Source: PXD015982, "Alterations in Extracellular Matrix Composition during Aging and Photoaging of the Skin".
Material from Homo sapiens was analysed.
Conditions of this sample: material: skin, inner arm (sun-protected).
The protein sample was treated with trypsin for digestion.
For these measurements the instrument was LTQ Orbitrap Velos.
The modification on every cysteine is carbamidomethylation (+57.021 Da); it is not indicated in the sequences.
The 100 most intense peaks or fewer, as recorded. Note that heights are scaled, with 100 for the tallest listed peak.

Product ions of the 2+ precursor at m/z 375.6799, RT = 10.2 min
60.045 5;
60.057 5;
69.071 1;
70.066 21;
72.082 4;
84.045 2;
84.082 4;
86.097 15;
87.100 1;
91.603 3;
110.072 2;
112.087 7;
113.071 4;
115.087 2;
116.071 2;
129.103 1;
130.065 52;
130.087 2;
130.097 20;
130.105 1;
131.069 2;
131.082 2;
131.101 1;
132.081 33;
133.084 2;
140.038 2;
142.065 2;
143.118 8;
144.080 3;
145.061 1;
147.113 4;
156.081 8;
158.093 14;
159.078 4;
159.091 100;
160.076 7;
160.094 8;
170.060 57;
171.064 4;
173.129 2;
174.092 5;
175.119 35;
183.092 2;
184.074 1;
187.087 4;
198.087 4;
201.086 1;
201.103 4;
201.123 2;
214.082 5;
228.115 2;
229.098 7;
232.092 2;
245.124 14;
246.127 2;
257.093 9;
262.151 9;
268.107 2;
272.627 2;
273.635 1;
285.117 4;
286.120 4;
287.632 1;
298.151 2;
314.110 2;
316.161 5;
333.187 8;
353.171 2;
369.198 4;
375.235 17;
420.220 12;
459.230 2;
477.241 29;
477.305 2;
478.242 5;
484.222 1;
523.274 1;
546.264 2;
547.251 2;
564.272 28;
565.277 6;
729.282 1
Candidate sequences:
1. WSGSASR	0.99
Modifications: none
Precursor mass error: -0.5 ppm
Share of listed intensity explained: 45%
Bond coverage: 6 of 6
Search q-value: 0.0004
Protein match: Filaggrin (FLG, P20930)
Taxon: Homo sapiens
Precursor neutral mass: 749.345 Da
What each peak is: 60.045 immonium S, 112.087 immonium R-17, 145.061 SG internal, 158.093 y1-17, 159.091 immonium W, 160.094 immonium W M+1, 175.119 y1, 214.082 SGS-18 internal, 232.092 SGS internal, 245.124 y2-17, 246.127 y2-17 M+1, 262.151 y2, 273.635 y6-18(2+), 316.161 y3-17, 333.187 y3, 420.220 y4, 459.230 y5-18, 477.241 y5, 478.242 y5 M+1, 546.264 y6-18, 547.251 y6-17, 564.272 y6, 565.277 y6 M+1